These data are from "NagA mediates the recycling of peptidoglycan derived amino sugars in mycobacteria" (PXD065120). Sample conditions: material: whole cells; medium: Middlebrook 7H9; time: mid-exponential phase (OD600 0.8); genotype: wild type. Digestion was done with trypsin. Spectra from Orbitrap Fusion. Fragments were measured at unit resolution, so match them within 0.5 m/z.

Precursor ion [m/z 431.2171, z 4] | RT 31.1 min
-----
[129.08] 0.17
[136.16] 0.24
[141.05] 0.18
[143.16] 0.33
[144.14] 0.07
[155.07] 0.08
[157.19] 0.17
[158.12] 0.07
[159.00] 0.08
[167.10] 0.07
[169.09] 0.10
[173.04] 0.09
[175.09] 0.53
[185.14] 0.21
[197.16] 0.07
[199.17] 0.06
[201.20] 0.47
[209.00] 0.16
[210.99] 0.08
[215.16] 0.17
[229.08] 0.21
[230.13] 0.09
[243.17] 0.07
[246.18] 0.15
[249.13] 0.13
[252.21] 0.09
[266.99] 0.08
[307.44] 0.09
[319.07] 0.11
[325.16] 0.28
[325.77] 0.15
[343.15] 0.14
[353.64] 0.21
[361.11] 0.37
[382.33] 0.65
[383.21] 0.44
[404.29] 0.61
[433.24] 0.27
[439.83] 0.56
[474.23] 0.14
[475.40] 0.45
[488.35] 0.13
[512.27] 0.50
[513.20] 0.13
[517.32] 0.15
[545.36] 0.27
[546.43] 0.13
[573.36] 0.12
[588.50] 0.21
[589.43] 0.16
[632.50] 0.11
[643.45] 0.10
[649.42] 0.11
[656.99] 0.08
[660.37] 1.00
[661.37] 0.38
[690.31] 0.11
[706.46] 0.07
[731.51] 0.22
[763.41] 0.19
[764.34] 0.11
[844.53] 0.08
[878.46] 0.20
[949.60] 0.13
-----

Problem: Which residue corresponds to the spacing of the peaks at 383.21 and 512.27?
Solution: Difference 129.06, in line with glutamate (E) (residue mass 129.04).

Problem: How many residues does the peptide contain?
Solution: Peptide length = 16 residues.

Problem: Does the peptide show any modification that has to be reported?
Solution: Nope.

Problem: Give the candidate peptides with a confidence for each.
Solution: RGFALDLADGGHEHAR
Probability: 0.99

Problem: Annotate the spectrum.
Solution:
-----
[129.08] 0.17 [a1]
[136.16] 0.24 [?]
[141.05] 0.18 [?]
[143.16] 0.33 [?]
[144.14] 0.07 [?]
[155.07] 0.08 [?]
[157.19] 0.17 [?]
[158.12] 0.07 [?]
[159.00] 0.08 [?]
[167.10] 0.07 [?]
[169.09] 0.10 [?]
[173.04] 0.09 [?]
[175.09] 0.53 [y1]
[185.14] 0.21 [?]
[197.16] 0.07 [b2-NH3]
[199.17] 0.06 [?]
[201.20] 0.47 [?]
[209.00] 0.16 [?]
[210.99] 0.08 [?]
[215.16] 0.17 [?]
[229.08] 0.21 [?]
[230.13] 0.09 [?]
[243.17] 0.07 [?]
[246.18] 0.15 [y2]
[249.13] 0.13 [?]
[252.21] 0.09 [?]
[266.99] 0.08 [?]
[307.44] 0.09 [?]
[319.07] 0.11 [?]
[325.16] 0.28 [y5 2+]
[325.77] 0.15 [?]
[343.15] 0.14 [?]
[353.64] 0.21 [y6 2+]
[361.11] 0.37 [b3]
[382.33] 0.65 [y7 2+]
[383.21] 0.44 [y3]
[404.29] 0.61 [b12 3+ or a4]
[433.24] 0.27 [?]
[439.83] 0.56 [y8 2+]
[474.23] 0.14 [?]
[475.40] 0.45 [y9 2+]
[488.35] 0.13 [?]
[512.27] 0.50 [y4]
[513.20] 0.13 [y4 isotope]
[517.32] 0.15 [?]
[545.36] 0.27 [b5]
[546.43] 0.13 [?]
[573.36] 0.12 [?]
[588.50] 0.21 [?]
[589.43] 0.16 [?]
[632.50] 0.11 [?]
[643.45] 0.10 [?]
[649.42] 0.11 [y5]
[656.99] 0.08 [?]
[660.37] 1.00 [b6]
[661.37] 0.38 [b6 isotope]
[690.31] 0.11 [?]
[706.46] 0.07 [y6]
[731.51] 0.22 [?]
[763.41] 0.19 [y7]
[764.34] 0.11 [y7 isotope]
[844.53] 0.08 [b8]
[878.46] 0.20 [y8]
[949.60] 0.13 [?]
-----

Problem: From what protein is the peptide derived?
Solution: Methyltransferase type 11 (MSMEI_4202, I7GD84), residues 87 to 102.

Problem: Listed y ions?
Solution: y1, y2, y3, y4, y5, y6, y7, y8 and y9.

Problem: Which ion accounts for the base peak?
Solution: m/z 660.37: b6, the first 6 residues (RGFALD), charge 1+.